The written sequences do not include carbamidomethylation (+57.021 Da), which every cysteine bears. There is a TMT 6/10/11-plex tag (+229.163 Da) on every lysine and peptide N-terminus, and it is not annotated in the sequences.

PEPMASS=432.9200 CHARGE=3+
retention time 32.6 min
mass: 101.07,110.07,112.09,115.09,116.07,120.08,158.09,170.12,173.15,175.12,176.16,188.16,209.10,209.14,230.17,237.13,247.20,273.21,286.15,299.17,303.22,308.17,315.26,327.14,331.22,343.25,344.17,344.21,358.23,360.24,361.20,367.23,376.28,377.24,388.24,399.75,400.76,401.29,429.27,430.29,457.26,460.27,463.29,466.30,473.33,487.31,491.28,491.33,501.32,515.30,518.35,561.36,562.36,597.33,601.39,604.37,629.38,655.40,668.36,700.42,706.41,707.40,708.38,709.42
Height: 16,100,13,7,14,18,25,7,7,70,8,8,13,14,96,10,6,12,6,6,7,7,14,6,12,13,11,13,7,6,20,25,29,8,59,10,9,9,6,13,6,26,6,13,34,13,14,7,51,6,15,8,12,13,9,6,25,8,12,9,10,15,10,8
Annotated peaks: 175.12: y1, 361.20: y2, 460.27: y3, 597.33: y4, 299.17: y4 2+, 668.36: y5, 331.22: b1, 388.24: b2, 501.32: b3, 629.38: b4, 700.42: b5, 158.09: y1-NH3, 344.17: y2-NH3, 303.22: a1, 360.24: a2, 473.33: a3, 601.39: a4, 209.10: int. AH, 209.14: int. HV-CO, 237.13: int. HV, 286.15: int. VW, 308.17: int. AHV, 101.07: immonium Q, 110.07: immonium H, 112.09: immonium R-NH3, 230.17: intact tag
Proposed peptide: TGLQAHVWR - near certain
Molecular formula: C56[13C]4H94N17[15N]O14 | Matched intensity: 62% | Backbone bonds with an ion: 8 of 8 | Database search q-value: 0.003 | Protein match: Synaptopodin 2-like protein (Synpo2l, Q8BWB1) | Residues: 961-969

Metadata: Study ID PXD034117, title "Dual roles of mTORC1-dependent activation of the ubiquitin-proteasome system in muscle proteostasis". Sample: Mus musculus. Protease for the digest: trypsin. The instrument was Q Exactive HF.